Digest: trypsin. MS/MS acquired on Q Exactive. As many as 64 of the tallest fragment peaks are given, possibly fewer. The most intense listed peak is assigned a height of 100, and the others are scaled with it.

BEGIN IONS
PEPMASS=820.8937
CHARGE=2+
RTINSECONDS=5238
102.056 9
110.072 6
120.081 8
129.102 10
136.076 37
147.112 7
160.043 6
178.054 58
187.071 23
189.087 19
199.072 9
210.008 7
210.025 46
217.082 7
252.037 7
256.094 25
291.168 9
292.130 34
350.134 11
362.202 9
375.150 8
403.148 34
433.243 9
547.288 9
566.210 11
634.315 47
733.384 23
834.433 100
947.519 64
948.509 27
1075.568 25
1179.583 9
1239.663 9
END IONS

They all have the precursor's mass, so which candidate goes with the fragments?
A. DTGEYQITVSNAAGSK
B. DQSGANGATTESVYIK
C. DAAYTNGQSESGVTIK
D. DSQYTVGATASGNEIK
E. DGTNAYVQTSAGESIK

A fits best. Matched b and y ions per candidate: 13 for A, 1 for B, 3 for C, 1 for D and 1 for E.

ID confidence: 0.99
Interpreted peaks: {"imm E": 102.06, "y1-H2O": 129.10, "imm Y": 136.08, "y1": 147.11, "GE internal": 187.07, "a2": 189.09, "b2-H2O": 199.07, "b2": 217.08, "b3-H2O": 256.09, "y3": 291.17, "YQ internal": 292.13, "GEY internal": 350.13, "y4": 362.20, "a4": 375.15, "b4": 403.15, "y5": 433.24, "y6": 547.29, "b5": 566.21, "y7": 634.32, "y8": 733.38, "y9": 834.43, "y10": 947.52, "y11": 1075.57}